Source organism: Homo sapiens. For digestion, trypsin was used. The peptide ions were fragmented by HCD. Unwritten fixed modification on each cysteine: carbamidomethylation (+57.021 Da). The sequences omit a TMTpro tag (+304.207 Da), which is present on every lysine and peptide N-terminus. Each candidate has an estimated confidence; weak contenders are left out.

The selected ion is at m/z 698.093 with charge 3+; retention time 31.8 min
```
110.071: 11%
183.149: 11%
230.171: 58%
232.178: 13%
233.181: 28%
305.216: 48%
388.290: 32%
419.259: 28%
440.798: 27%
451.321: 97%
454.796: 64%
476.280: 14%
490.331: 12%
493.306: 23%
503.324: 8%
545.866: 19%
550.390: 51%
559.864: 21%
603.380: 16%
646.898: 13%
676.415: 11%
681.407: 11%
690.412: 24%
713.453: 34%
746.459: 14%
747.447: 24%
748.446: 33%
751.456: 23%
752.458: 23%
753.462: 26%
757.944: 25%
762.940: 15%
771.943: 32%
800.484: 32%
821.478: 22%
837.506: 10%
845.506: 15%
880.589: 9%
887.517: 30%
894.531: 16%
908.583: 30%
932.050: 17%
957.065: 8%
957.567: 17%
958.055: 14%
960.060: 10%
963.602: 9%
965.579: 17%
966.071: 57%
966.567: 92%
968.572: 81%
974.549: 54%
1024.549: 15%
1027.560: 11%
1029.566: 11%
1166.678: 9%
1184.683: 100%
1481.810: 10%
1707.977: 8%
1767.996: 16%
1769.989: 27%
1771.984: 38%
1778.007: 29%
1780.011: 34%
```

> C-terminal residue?
Lysine, i.e. K.

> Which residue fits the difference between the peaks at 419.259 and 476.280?
The gap comes to 57.021. The residue that fits is glycine (G), residue mass 57.021.

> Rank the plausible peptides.
NGKPISSSYVK - 0.99

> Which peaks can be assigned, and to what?
451.32 [y1] | 550.39 [y2] | 713.45 [y3] | 800.48 [y4] | 887.52 [y5] | 974.55 [y6] | 1184.68 [y8] | 837.51 [y10^2] | 419.26 [b1] | 476.28 [b2] | 908.58 [b3] | 454.80 [b3^2] | 503.32 [b4^2] | 559.86 [b5^2] | 603.38 [b6^2] | 646.90 [b7^2] | 690.41 [b8^2] | 771.94 [b9^2] | 821.48 [b10^2] | 1166.68 [y8-H2O] | 681.41 [b8-H2O^2] | 762.94 [b9-H2O^2] | 880.59 [a3] | 490.33 [int(GK)] | 305.22 [intact tag]

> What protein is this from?
ATP-dependent 6-phosphofructokinase, liver type (PFKL, P17858), residues 270 to 280.